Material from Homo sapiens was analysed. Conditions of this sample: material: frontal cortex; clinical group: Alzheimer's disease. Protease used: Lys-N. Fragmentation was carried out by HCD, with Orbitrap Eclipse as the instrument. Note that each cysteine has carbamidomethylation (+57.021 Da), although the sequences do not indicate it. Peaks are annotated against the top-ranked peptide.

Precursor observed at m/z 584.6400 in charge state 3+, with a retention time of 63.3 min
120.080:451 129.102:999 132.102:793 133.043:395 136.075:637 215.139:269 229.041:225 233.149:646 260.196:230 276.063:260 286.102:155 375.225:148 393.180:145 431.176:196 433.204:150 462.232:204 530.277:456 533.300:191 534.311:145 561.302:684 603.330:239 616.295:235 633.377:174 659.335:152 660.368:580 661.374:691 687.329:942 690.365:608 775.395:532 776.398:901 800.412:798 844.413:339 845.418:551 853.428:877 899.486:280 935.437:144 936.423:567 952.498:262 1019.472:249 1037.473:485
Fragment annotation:
260.196: y2 +LK
375.225: y3 +D
603.330: y5 +DI
690.365: y6 +S
853.428: y7 +Y
952.498: y8 +V
533.300: y9(2+) +I
616.295: b6
687.329: b7 +A
800.412: b8 +I
899.486: b9 +V
129.102: y1-H2O
120.080: b3-H2O(2+)
659.335: a7
431.176: internal-TEEA
136.075: imm(Y)
Assignment: KAGTEEAIVYSDIDLK (99%)
Modifications: none; Calculated monoisotopic mass: 1750.8989 Da; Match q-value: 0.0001; Measured neutral mass: 1750.898 Da